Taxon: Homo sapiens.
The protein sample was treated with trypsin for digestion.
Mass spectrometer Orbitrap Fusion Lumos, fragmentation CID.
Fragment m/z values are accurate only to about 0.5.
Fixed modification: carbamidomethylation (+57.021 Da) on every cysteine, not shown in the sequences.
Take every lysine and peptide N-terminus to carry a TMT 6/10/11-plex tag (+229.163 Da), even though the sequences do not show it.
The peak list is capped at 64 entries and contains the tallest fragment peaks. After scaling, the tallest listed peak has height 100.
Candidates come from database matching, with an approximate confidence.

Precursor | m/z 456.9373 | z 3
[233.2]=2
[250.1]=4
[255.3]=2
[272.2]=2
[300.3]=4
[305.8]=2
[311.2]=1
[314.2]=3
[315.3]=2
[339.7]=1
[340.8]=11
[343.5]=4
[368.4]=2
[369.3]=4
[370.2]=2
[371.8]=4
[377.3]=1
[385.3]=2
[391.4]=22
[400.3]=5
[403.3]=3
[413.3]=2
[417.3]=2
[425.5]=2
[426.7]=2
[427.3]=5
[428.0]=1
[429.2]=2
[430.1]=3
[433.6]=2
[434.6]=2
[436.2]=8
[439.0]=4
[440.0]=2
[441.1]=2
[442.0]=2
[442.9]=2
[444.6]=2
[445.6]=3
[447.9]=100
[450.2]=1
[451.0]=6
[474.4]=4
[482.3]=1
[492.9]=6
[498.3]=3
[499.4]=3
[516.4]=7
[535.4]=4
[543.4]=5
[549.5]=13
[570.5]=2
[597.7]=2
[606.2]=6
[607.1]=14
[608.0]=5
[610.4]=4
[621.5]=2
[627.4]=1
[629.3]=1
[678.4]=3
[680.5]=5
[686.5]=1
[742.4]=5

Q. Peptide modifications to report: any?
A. No, nothing to report.

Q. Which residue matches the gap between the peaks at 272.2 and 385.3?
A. The interval measures 113.1 and matches leucine or isoleucine (L/I), residue mass 113.1.

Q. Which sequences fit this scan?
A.
1. IRQPEMIPR: 99%

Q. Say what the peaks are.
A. 549.5 b7++, 516.4 y4, 742.4 y6, 499.4 b2, 272.2 y2, 385.3 y3